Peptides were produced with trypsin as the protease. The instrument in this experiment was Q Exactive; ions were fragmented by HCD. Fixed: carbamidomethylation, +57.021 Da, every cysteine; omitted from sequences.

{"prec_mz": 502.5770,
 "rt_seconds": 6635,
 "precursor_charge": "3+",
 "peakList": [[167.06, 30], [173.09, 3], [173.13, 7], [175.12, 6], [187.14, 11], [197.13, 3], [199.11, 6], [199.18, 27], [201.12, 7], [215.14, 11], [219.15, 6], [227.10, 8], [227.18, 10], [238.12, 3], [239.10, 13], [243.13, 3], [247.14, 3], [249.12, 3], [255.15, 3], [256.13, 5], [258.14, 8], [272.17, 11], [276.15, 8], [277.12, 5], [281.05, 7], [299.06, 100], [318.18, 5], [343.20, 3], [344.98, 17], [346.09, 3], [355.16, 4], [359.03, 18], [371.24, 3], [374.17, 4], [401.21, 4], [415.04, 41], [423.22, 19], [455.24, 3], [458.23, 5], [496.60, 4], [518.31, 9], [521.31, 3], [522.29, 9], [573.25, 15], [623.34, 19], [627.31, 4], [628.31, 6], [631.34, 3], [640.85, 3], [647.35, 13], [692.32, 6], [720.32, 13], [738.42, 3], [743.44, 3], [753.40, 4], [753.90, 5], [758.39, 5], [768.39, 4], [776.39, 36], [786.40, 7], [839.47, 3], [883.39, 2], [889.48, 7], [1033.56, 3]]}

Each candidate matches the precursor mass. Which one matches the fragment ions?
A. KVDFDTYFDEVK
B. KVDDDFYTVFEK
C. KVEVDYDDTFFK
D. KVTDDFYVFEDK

Option B.

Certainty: very strong, 99%
Peak assignments: {"276.15": "y2", "423.22": "y3", "522.29": "y4", "623.34": "y5", "786.40": "y6", "343.20": "b3", "458.23": "b4", "573.25": "b5", "720.32": "b6", "883.39": "b7", "258.14": "y2-H2O", "768.39": "y6-H2O"}